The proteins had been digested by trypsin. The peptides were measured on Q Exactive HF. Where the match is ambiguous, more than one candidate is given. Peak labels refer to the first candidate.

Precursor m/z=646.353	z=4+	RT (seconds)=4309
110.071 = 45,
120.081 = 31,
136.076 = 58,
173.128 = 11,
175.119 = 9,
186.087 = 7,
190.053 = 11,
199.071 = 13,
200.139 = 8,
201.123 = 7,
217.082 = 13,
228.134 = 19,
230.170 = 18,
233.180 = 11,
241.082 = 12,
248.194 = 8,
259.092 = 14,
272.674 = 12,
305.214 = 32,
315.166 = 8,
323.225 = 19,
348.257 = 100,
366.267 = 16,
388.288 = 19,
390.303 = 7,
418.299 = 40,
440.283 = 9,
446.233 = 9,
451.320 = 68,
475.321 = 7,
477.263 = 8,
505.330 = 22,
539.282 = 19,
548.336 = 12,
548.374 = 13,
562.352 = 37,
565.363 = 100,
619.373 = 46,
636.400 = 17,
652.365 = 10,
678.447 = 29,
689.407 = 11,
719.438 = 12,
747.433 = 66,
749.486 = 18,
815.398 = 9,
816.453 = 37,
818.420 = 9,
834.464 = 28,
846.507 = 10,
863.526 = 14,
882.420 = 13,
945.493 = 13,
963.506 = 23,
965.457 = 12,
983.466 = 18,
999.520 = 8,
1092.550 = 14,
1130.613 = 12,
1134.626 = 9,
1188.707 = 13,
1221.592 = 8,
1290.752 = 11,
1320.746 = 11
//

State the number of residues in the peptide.
Its length is 19 residues.

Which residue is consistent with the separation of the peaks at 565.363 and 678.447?
Subtraction gives 113.084, which matches the residue mass of leucine or isoleucine (L/I) (113.084).

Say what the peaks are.
* 565.363 = y2
* 451.320 = y1
* 747.433 = b5
* 619.373 = b4
* 418.299 = b1
* 562.352 = b3
* 816.453 = b6-H2O
* 305.214 = whole tag
* 678.447 = y3
* 834.464 = b6
* 963.506 = b7
* 505.330 = b2
* 228.134 = IN internal
* 749.486 = y4
* 1092.550 = b8
* 259.092 = EE internal
* 863.526 = y5
* 945.493 = b7-H2O
* 217.082 = SE internal
* 199.071 = SE-H2O internal
* 719.438 = a5
* 241.082 = EE-H2O internal
* 548.336 = y2-NH3
* 173.128 = SI-CO internal
* 846.507 = y5-NH3
* 1221.592 = b9
* 315.166 = SIN internal
* 200.139 = IN-CO internal
* 201.123 = SI internal
* 186.087 = GQ internal
* 390.303 = a1

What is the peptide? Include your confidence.
[+304.2071]-LSGGQSEEEASINLNAINK[+304.2071]
Reliability: 99%
Alternatives: none

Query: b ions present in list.
b1, b2, b3, b4, b5, b6, b7, b8 and b9.

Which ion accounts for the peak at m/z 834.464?
The peak at m/z 834.464 is b6: the first 6 residues (LSGGQS), charge 1+.

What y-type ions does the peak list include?
y1, y2, y3, y4 and y5.

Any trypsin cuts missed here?
No missed sites.